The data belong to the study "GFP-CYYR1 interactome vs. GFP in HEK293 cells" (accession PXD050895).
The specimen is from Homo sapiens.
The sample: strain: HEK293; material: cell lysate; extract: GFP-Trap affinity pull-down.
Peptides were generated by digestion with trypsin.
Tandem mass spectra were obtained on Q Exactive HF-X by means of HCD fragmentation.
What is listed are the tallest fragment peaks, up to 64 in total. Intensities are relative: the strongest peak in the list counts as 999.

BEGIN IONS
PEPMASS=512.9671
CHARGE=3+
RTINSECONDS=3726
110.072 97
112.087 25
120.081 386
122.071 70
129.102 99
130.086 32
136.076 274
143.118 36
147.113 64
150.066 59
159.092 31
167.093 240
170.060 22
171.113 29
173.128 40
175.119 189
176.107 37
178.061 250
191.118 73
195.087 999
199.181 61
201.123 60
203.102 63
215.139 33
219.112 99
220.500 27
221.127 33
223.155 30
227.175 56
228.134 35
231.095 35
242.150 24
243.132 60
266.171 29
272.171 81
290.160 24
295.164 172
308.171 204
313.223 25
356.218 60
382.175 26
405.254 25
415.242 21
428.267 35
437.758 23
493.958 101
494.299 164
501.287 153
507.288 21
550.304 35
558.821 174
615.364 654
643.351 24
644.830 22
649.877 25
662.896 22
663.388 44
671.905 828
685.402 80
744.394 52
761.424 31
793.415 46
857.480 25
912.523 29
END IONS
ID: GHILELLTEVTRR
Confidence: 99%
Close rivals: none close
Modifications: none | Elemental formula: C67H117N21O20 | Precursor error: +0.7 ppm | Backbone bonds with an ion: 9 of 12 | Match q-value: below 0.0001 | Source protein: Caspase-14 (CASP14, P31944) | Precursor neutral mass: 1535.879 Da
Peak labels: 175.119: y(1); 266.171: y(4) 2+; 761.424: y(6); 437.758: y(7) 2+; 494.299: y(8) 2+; 558.821: y(9) 2+; 615.364: y(10) 2+; 671.905: y(11) 2+; 493.958: y(12) 3+; 195.087: b(2); 308.171: b(3); 663.388: b(6); 415.242: y(3)-NH3; 643.351: y(5)-NH3; 744.394: y(6)-NH3; 857.480: y(7)-NH3; 662.896: y(11)-H2O 2+; 290.160: b(3)-H2O; 167.093: a(2); 507.288: precursor-NH3 3+; 173.128: int VT-CO; 199.181: int IL-CO; 201.123: int VT; 215.139: int LT; 227.175: int IL; 243.132: int LE; 356.218: int ILE; 110.072: immonium H; 112.087: immonium R-NH3